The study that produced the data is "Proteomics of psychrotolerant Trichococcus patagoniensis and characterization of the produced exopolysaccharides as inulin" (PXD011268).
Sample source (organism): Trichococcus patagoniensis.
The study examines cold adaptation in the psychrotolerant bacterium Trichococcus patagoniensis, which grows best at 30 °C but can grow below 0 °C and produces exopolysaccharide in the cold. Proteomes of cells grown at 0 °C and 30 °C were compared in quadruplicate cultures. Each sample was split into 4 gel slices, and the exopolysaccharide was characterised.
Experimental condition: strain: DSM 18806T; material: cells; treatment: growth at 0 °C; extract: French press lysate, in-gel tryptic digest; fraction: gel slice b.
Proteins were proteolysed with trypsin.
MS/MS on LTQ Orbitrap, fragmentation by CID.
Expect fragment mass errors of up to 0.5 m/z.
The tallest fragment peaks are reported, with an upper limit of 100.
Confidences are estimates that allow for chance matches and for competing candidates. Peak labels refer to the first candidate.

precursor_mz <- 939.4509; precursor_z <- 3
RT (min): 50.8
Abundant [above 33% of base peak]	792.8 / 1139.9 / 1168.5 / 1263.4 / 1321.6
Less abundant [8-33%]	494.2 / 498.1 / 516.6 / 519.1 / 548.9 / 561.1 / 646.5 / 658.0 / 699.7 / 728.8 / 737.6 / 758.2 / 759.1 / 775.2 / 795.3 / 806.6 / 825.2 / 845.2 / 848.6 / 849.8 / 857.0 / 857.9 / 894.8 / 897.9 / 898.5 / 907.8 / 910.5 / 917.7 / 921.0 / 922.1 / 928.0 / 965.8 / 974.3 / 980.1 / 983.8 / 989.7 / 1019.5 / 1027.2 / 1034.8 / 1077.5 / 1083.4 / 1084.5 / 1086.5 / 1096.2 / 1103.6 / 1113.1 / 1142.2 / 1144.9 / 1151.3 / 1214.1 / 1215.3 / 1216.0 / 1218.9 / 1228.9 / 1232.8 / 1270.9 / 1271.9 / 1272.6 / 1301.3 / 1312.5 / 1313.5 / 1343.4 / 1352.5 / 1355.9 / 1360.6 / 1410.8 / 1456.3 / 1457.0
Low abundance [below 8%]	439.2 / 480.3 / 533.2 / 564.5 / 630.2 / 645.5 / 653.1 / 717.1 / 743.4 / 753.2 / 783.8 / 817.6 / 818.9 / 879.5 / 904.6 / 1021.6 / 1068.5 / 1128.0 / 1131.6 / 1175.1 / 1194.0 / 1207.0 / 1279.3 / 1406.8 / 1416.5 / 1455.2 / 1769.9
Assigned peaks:
- 758.2: y6
- 974.3: y8
- 1103.6: y9
- 1360.6: y11
- 737.6: y12++
- 1343.4: b11
- 792.8: b13++
- 965.8: b16++
- 1151.3: b19++
- 1321.6: b22++
- 498.1: y4-H2O
- 759.1: b6-H2O
- 783.8: b13-H2O++
- 1077.5: b18-H2O++
- 1312.5: b22-H2O++
- 1086.5: b18++ or y9-NH3
- 1271.9: b21++ or y21++
Potential peptides:
  WSEM[Oxidation]VQHAMNLLQEESELEEIVR | 60%
  WSEMVQHAM[Oxidation]NLLQEESELEEIVR | 40%